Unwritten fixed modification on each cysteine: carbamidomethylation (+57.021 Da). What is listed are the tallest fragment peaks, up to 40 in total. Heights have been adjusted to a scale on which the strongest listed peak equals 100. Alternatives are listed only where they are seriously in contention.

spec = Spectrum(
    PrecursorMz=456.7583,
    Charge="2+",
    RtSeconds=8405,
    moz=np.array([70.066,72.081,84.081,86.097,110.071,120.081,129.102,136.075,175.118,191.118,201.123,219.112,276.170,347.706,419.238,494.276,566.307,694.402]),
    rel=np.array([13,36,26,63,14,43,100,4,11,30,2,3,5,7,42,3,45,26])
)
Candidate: AFKFPFR
Estimated confidence: 0.99
Formula: C47H65N11O8; Protein's organism: Pseudomonas putida; Precursor neutral mass: 911.502 Da; Residues whose order the peaks leave open: A1-F2, P5-F6
Explained peaks: 175.118 = y1, 419.238 = y3, 566.307 = y4, 694.402 = y5, 347.706 = y5²⁺, 219.112 = b2, 494.276 = b4, 191.118 = a2, 276.170 = internal-FK, 70.066 = imm(P), 84.081 = imm(K-NH3), 120.081 = imm(F)

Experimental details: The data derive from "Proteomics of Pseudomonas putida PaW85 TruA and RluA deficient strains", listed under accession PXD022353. organism=Pseudomonas putida KT2440. The digestion used trypsin. Run on LTQ Orbitrap XL.